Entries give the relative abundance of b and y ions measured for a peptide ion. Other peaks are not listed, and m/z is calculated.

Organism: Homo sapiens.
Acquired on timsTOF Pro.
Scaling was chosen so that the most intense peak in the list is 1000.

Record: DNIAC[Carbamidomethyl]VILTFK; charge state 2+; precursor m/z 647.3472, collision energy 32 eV
[230.077,535] b_2
[294.181,426] y_2
[343.161,1000] b_3
[395.229,399] y_3
[414.198,396] b_4
[508.313,505] y_4
[574.229,261] b_5
[621.397,561] y_5
[673.297,102] b_6
[720.465,248] y_6
[880.496,291] y_7
[899.466,135] b_8
[951.533,775] y_8
[1000.513,155] b_9
[1064.617,188] y_9

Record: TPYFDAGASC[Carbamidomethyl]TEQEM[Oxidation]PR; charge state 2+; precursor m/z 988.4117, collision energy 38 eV
[509.239,1000] b_4
[548.250,451] y_4
[695.304,854] b_6
[805.351,500] y_6
[823.362,720] b_8
[906.399,866] y_7
[910.394,1000] b_9
[1066.429,305] y_8
[1153.461,817] y_9
[1557.616,659] b_14
[1704.652,232] b_15

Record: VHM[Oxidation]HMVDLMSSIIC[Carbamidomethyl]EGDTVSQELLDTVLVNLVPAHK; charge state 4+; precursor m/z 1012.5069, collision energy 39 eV
[452.262,202] y_4
[551.330,412] y_5
[755.864,588] b_13^2+
[778.457,412] y_7
[938.531,723] y_17^2+
[979.449,605] b_8
[990.609,227] y_9
[1110.489,420] b_9
[1190.726,118] y_11
[1194.029,1000] b_21^2+

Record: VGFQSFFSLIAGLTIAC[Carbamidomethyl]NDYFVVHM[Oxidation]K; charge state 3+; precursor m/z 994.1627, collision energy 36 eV
[431.207,948] y_3
[432.224,1000] b_4
[519.256,364] b_5
[527.755,520] y_8^2+
[666.325,857] b_6
[700.310,435] y_11^2+
[776.412,883] y_6
[813.393,390] b_7
[939.476,760] y_7
[984.490,831] y_17^2+
[1013.509,299] b_9
[1084.548,656] y_19^2+
[1158.082,727] y_20^2+
[1197.630,610] b_11
[1231.616,357] y_21^2+

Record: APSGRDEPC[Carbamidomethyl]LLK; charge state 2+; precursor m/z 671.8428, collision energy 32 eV
[584.279,1000] b_6
[630.364,896] y_5
[713.321,709] b_7
[759.407,453] y_6
[970.405,779] b_9
[1030.535,698] y_8
[1083.489,837] b_10
[1174.589,430] y_10
[1196.573,465] b_11

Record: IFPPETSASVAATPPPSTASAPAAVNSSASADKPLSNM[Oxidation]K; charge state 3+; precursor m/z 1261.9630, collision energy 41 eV
[833.455,1000] y_7
[843.425,752] b_8
[1100.562,684] b_11
[1171.599,453] b_12
[1177.588,231] y_11
[1272.647,222] b_13
[1307.145,573] y_27^2+

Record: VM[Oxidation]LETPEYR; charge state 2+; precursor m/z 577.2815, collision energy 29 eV
[247.111,367] b_2
[338.182,680] y_2
[360.195,448] b_3
[489.238,306] b_4
[564.278,855] y_4
[590.285,172] b_5
[665.325,182] y_5
[794.368,963] y_6
[816.381,192] b_7
[907.452,1000] y_7
[1054.487,81] y_8